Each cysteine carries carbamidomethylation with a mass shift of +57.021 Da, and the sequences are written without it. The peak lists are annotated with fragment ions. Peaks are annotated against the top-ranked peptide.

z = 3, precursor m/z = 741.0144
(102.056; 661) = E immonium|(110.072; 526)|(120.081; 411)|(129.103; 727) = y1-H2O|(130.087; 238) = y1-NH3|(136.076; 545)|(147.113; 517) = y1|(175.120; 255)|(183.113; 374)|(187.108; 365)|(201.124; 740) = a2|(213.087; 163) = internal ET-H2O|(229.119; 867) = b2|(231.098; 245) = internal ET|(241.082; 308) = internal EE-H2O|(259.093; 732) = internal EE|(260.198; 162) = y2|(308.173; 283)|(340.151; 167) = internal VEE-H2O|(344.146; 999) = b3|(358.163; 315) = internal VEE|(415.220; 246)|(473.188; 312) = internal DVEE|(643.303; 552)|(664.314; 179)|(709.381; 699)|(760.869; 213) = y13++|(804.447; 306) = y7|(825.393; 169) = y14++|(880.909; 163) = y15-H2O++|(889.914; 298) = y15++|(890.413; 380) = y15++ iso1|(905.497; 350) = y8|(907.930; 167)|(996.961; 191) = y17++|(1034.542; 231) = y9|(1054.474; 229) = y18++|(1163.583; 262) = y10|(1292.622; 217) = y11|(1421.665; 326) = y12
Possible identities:
1) LDDVEEVEEEETGEETKLK: near certain
Calculated monoisotopic mass: 2220.0169 Da | Mass error: +2.0 ppm | Cleavages seen: 14 of 18 | Protein: Nucleosome assembly protein 1-like 1 (NAP1L1, P55209) | Location: 16-34 | Precursor neutral mass: 2220.021 Da

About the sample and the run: This sample is of Homo sapiens origin. Recorded for this sample: material: bladder tissue; method: LC-MS/MS, Q Exactive HF. The spectra were recorded with HCD fragmentation.